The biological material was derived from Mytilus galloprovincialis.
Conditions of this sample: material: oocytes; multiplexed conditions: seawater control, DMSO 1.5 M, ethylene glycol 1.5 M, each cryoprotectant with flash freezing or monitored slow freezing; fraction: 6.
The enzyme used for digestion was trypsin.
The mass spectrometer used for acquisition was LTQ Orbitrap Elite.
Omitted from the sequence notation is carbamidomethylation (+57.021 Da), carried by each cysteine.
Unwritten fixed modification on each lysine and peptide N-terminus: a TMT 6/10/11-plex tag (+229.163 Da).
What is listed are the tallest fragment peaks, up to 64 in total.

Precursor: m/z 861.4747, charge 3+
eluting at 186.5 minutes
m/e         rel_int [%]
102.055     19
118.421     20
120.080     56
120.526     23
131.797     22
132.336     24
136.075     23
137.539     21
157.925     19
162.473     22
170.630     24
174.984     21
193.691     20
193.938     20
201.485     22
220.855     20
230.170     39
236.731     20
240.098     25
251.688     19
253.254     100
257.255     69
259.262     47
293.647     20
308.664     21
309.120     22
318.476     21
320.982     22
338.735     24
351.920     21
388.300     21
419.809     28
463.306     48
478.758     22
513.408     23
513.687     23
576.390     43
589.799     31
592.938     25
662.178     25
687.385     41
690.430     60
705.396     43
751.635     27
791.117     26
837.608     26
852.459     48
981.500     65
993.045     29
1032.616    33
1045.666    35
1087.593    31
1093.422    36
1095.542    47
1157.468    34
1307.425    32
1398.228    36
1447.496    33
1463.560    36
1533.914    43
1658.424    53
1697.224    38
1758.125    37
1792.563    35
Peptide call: SLTSSFENTVEQNILNLSK
Posterior probability: 90%
PTMs: only the fixed ones
Elemental formula: C107[13C]8H190N26[15N]2O38
Calculated mass: 2581.4005 Da
Backbone bonds with an ion: 7 of 18
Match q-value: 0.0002
Peak identities:
463.31 → y2 +SK
576.39 → y3 +L
690.43 → y4 +N
705.40 → b5
852.46 → b6 +F
981.50 → b7 +E
1095.54 → b8 +N
687.39 → b5-H2O
102.06 → imm. E
120.08 → imm. F
230.17 → intact tag